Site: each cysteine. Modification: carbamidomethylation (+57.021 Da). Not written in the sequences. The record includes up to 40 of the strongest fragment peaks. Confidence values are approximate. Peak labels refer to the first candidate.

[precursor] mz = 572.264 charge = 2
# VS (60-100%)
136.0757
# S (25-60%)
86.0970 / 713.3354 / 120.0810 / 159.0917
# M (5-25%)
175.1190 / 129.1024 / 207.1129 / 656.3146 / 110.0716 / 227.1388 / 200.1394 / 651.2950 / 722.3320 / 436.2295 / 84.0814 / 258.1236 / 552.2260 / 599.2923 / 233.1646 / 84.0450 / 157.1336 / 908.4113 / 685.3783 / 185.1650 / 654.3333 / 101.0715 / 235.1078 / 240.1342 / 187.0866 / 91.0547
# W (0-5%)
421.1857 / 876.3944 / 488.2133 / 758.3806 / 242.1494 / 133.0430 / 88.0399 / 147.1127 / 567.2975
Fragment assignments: a1 at 84.0450, imm Q at 101.0715, imm F at 120.0810, imm Y at 136.0757, y1 at 175.1190, a3 at 240.1342, y3 at 436.2295, b5 at 488.2133, y4 at 599.2923, y5 at 656.3146, y6 at 713.3354, y7 at 876.3944
Peptide matches: {"(pyro)-QGVYGGYFNR": "99%"}
Modified residues: cyclisation to pyroglutamate on the N-terminus | Formula: C53H70N14O15 | Bond coverage: 6 of 9 | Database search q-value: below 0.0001 | Source protein: Eukaryotic translation initiation factor 3 subunit C (EIF3C, E6ZH39) | Location: 878-887 | Precursor neutral mass: 1142.513 Da | Order not fixed by the main ion series: Q1-V3, F8-N9

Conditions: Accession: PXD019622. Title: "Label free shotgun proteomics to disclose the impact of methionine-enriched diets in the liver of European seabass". Sample origin: Dicentrarchus labrax. Conditions of this sample: material: liver; time: 85 days of feeding. Protein digestion was performed with trypsin. Instrument for these spectra: Q Exactive.